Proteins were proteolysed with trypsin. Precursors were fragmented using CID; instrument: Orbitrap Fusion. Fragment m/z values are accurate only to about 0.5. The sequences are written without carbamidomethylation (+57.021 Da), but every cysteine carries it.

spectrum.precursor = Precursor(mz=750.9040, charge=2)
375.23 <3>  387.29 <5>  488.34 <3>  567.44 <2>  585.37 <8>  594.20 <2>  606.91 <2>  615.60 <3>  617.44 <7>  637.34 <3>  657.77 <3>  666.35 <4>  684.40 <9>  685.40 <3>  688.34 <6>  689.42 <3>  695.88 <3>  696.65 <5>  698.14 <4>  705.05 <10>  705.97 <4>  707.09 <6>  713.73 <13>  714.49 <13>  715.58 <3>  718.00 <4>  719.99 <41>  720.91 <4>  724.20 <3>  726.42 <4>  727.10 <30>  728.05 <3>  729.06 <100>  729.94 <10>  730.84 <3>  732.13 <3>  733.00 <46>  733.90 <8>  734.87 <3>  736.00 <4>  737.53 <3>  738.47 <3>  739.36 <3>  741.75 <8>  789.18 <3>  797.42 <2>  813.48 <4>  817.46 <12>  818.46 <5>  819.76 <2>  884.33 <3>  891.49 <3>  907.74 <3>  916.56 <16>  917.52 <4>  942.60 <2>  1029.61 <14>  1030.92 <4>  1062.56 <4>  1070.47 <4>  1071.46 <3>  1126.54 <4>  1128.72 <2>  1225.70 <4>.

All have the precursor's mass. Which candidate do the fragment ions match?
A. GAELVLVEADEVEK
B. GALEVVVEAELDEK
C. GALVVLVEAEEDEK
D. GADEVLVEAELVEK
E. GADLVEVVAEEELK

D fits best. Matches among the b and y ions: 4 for A, 2 for B, 2 for C, 14 for D and 5 for E.

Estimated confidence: secure
Fragment annotation: y3 375.23, y4 488.34, b6 585.37, y5 617.44, b7-H2O 666.35, b7 684.40, b7 M+1 685.40, y6 688.34, y6 M+1 689.42, b8 813.48, y7 817.46, y7 M+1 818.46, y8 916.56, y8 M+1 917.52, y9 1029.61, b11 1126.54, y10 1128.72, b12 1225.70